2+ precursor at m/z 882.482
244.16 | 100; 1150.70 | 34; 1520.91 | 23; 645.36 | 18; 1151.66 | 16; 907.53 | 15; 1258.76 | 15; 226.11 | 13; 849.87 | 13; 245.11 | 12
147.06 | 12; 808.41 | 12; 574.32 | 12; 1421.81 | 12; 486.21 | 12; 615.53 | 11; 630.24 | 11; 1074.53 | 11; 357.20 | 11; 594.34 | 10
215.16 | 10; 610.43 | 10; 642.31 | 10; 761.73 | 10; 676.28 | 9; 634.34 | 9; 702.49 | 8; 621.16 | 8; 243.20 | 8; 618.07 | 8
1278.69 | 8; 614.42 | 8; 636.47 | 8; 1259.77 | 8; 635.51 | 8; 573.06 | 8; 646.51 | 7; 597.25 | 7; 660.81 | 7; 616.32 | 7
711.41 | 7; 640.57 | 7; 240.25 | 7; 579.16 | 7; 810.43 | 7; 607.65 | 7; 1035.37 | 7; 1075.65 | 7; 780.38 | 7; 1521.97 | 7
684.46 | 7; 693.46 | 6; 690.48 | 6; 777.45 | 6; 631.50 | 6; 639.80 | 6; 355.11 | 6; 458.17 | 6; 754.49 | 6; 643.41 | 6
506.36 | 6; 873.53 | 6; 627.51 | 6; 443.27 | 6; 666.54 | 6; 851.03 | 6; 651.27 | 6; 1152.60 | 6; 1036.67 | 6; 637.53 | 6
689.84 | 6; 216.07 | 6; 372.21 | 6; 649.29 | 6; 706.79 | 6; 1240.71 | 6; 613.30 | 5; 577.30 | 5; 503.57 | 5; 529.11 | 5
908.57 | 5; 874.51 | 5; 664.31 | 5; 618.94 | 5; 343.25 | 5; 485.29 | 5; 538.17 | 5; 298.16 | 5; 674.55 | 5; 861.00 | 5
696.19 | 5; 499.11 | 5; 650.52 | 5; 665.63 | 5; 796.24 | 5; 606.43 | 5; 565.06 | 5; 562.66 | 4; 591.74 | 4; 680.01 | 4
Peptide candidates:
1. LENEKPVTYLAYVPK: 0.99
Elemental formula: C83H130N18O24
Share of listed intensity explained: 45%
Bond coverage: 12 of 14
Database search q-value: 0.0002
Organism: Ruminiclostridium cellulolyticum
Peak annotations: y1 at 147.06, y2 at 244.16, y3 at 343.25, y4 at 506.36, y5 at 577.30, y6 at 690.48, y10 at 1150.70, y11 at 1278.69, y13 2+ at 761.73, b2 at 243.20, b3 at 357.20, b4 at 486.21, b5 at 614.42, b6 at 711.41, b7 at 810.43, b9 at 1074.53, b10 2+ at 594.34, b11 at 1258.76, b12 at 1421.81, b13 at 1520.91, y9-NH3 at 1036.67, b5-NH3 at 597.25, b6-H2O at 693.46, b11-H2O at 1240.71, a2 at 215.16, a4 at 458.17, y2-H2O or b2-NH3 at 226.11, p-H2O 2+ at 873.53, b9 13C at 1075.65, y10 13C at 1151.66, b11 13C at 1259.77

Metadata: Sample conditions: organism: Ruminiclostridium cellulolyticum + Desulfovibrio vulgaris + Methanospirillum hungatei + Methanosaeta concilii; strain: H10 + Hildenborough + JF-1 + GP6; material: cells (quad-culture cell pellet); medium: modified VM medium with 10 g/L cellulose. The digestion used trypsin. Fragment spectra were generated by HCD and measured on LTQ Orbitrap Elite. Expect fragment mass errors of up to 0.5 m/z.